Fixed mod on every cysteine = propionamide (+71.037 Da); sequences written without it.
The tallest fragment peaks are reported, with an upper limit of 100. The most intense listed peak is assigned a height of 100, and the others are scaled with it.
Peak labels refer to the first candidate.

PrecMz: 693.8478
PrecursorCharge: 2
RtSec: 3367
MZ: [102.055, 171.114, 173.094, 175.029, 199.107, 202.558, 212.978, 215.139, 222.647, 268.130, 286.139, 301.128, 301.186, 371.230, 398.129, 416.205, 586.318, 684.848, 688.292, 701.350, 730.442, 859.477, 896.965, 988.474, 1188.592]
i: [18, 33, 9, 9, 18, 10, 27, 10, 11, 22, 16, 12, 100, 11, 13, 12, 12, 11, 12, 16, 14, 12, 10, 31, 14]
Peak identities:
y3: 301.186
y6: 586.318
y7: 701.350
y9: 988.474
y11: 1188.592
b2: 199.107
b3: 286.139
b3-H2O: 268.130
a2: 171.114
precursor-H2O 2+: 684.848
int IT: 215.139
Candidate: PTSITWDGLDPGK (0.99)
PTMs: none
Formula: C62H95N15O21
Monoisotopic mass: 1385.6827 Da
Mass error: -1.2 ppm
Intensity explained: 61%
Backbone bonds with an ion: 6 of 12
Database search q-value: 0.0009
From protein: Phosphatidylethanolamine-binding protein 1 (PEBP1, P13696)
Protein positions: 50-62
Neutral mass: 1385.681 Da

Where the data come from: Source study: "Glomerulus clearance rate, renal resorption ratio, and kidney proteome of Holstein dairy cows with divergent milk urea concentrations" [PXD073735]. The sample was prepared from Bos taurus. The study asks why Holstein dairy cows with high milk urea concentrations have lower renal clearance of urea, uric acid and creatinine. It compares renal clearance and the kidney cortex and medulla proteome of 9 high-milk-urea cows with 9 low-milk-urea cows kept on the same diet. Proteins were subjected to digestion with trypsin. MS/MS acquired on Q Exactive HF.